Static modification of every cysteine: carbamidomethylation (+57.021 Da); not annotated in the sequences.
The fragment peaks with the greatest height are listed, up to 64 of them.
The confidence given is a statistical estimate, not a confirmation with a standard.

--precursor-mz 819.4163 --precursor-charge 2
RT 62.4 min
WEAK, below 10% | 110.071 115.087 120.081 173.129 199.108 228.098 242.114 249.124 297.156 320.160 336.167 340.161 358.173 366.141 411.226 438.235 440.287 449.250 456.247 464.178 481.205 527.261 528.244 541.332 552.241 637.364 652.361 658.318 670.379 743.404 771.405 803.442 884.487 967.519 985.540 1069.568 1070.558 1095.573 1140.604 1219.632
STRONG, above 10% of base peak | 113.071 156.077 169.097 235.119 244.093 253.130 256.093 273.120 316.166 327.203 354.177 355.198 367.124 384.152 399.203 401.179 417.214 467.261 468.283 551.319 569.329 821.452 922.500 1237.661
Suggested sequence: R(+0.98)DQPAFTPSGILTPH [firm]
Formula: C73H112N20O23
Theoretical neutral mass: 1636.8209 Da
Error: -1.8 ppm
Share of listed intensity explained: 75%
Protein match: 5'-3' exoribonuclease 2 (XRN2, Q9H0D6)
Species: Homo sapiens
Measured neutral mass: 1636.818 Da
Order not shown by the fragments: R1-D2, P8-S9, G10-I11
Peak identities:
- 156.077: y1
- 253.130: y2
- 354.177: y3
- 467.261: y4
- 637.364: y6
- 821.452: y8
- 411.226: y8^2
- 922.500: y9
- 1069.568: y10
- 1140.604: y11
- 1237.661: y12
- 273.120: b2
- 401.179: b3
- 235.119: y2-H2O
- 336.167: y3-H2O
- 449.250: y4-H2O
- 803.442: y8-H2O
- 256.093: b2-NH3
- 384.152: b3-NH3
- 481.205: b4-NH3
- 552.241: b5-NH3
- 169.097: PA internal
- 199.108: TP internal
- 242.114: PSG internal
- 244.093: DQ internal
- 249.124: FT internal
- 297.156: QPA internal
- 316.166: PAF internal
- 320.160: AFT internal
- 355.198: PSGI internal
- 417.214: PAFT internal
- 468.283: PSGIL internal
- 569.329: PSGILT internal
- 110.071: Imm-H
- 120.081: Imm-F

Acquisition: The sample analysed here came from Homo sapiens. For these spectra the fragmentation method was HCD.